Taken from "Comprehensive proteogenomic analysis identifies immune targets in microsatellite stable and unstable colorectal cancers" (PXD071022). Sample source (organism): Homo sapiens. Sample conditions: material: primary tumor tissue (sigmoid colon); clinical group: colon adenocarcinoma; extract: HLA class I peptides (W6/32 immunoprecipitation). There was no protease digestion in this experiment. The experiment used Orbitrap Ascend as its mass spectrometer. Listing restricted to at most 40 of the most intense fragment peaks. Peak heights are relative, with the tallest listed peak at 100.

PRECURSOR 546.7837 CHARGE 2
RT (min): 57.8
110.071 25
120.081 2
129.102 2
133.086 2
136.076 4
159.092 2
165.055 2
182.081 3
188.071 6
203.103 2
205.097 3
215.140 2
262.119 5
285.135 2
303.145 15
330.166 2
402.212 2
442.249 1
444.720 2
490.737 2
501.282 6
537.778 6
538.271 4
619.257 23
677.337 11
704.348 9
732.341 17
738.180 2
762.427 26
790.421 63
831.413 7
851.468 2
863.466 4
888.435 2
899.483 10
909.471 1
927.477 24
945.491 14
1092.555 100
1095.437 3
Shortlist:
- RYQATGLHF - highly likely, 90%
Chemical formula: C50H73N15O13 | Calculated mass: 1091.5512 Da | Intensity explained: 70% | Bonds covered: 3 of 8 | Residues whose order the peaks leave open: R1-G6
Fragment assignments: 303.145 (y(2)) | 677.337 (b(6)) | 790.421 (b(7)) | 927.477 (b(8)) | 285.135 (y(2)-H2O) | 330.166 (b(6)-H2O^2+) | 909.471 (b(8)-H2O) | 762.427 (a(7)) | 899.483 (a(8)) | 537.778 (parent-H2O^2+) | 538.271 (parent-NH3^2+) | 1092.555 (parent) | 110.071 (immonium H) | 120.081 (immonium F) | 136.076 (immonium Y)
Further peaks fit a co-eluting peptide: HESGHALVGW/2 at m/z 546.77, with 205.097 (y(1)) | 262.119 (y(2)) | 619.257 (b(6)) | 732.341 (b(7)) | 831.413 (b(8)) | 888.435 (b(9))